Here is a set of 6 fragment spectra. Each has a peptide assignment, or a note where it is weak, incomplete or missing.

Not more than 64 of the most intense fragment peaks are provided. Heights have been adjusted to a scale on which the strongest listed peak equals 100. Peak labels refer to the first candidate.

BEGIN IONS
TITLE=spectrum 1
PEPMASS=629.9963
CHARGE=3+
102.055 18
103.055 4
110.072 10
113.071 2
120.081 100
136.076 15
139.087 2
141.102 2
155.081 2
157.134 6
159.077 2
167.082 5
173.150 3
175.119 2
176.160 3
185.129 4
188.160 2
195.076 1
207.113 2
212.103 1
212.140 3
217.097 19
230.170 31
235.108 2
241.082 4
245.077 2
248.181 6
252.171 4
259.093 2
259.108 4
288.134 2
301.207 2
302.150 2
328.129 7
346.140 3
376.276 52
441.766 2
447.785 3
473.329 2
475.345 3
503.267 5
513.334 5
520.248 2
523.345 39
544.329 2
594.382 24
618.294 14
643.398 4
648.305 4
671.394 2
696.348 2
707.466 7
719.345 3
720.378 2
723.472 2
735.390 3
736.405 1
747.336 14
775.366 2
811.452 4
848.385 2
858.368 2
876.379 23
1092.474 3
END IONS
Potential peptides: no confident match
Precursor neutral mass: 1886.967 Da

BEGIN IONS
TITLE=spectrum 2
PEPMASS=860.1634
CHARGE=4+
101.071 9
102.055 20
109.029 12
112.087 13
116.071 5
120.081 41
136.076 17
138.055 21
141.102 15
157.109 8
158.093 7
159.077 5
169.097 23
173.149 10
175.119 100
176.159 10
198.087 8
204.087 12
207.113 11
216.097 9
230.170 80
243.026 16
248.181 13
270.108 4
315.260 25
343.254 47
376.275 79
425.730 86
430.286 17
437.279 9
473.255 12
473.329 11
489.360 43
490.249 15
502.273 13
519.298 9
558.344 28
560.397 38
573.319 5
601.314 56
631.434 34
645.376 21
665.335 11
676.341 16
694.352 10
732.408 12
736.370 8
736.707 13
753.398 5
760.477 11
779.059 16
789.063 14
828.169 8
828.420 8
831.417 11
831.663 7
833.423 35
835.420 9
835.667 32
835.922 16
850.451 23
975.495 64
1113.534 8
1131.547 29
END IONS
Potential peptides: not identified
Precursor neutral mass: 3436.624 Da

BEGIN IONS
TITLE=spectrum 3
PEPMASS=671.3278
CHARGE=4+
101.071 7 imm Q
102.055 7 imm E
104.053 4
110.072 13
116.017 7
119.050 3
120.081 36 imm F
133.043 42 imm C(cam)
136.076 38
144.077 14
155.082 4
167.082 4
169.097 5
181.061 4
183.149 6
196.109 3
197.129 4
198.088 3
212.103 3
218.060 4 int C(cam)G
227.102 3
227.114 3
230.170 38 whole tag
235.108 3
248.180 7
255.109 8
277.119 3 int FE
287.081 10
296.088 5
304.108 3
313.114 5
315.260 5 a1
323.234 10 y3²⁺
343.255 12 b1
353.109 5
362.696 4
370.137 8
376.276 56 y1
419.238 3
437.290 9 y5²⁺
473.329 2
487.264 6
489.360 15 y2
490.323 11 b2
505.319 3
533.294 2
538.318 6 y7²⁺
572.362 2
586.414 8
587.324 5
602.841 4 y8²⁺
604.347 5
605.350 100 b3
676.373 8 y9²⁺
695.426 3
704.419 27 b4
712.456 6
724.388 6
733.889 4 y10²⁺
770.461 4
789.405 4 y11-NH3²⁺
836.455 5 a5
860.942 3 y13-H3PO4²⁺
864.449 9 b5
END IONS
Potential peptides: {"(tmt)-LFDVC(cam)GS(ph)QDFESDLDRLK(tmt)": "99%"}
Calculated monoisotopic mass: 2681.2814 Da
Bond coverage: 13 of 17
Precursor neutral mass: 2681.282 Da
Residues whose order the peaks leave open: G6-Q8, S12-D13, L14-D15

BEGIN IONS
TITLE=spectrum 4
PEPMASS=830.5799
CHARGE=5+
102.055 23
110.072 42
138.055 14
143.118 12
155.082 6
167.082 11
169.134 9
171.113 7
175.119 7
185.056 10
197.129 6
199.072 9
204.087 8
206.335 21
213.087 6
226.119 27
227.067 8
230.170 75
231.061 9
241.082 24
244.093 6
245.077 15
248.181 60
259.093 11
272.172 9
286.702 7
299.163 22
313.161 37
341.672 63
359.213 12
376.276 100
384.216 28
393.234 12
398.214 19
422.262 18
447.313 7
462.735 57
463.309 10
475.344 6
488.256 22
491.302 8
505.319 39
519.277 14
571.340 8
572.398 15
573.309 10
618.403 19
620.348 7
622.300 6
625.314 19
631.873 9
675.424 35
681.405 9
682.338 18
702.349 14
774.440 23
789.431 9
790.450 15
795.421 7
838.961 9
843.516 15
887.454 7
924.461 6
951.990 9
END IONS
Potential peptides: none found
Precursor neutral mass: 4147.863 Da

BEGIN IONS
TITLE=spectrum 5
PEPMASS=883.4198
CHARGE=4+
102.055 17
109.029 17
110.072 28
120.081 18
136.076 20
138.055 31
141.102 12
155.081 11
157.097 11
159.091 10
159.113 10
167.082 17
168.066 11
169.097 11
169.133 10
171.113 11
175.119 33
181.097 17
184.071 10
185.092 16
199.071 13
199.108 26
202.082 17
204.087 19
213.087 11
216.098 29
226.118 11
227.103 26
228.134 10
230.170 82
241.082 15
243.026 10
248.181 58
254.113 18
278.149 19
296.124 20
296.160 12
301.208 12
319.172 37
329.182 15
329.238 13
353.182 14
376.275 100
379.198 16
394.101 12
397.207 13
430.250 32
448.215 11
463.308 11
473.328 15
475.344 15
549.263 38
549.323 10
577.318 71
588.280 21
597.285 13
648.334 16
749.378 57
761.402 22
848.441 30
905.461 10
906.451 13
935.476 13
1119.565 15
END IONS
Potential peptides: no peptide assigned
Precursor neutral mass: 3529.650 Da

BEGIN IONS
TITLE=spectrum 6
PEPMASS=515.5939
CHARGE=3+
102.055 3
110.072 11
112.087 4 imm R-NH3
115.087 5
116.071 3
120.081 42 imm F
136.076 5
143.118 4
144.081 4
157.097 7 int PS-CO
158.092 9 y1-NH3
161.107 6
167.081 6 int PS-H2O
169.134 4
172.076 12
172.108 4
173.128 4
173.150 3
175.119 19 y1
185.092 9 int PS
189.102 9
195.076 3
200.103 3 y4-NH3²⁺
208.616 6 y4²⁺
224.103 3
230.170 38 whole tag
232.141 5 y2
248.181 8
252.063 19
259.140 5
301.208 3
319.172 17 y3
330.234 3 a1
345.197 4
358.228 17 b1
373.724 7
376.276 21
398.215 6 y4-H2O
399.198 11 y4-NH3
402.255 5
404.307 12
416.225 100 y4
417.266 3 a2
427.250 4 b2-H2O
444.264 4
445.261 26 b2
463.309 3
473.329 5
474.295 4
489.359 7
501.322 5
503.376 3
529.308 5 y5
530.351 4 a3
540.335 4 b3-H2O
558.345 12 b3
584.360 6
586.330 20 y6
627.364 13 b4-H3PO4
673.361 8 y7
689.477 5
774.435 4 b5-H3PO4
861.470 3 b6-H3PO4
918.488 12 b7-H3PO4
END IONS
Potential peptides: {"(tmt)-QSIS(ph)FSGLPSGR": "98%"}
Calculated monoisotopic mass: 1543.7599 Da
Bond coverage: 10 of 11
Precursor neutral mass: 1543.760 Da
Residues whose order the peaks leave open: S4-F5

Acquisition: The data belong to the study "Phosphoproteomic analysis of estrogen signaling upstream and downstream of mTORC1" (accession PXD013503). Biological source: Homo sapiens. The spectra were recorded on Q Exactive.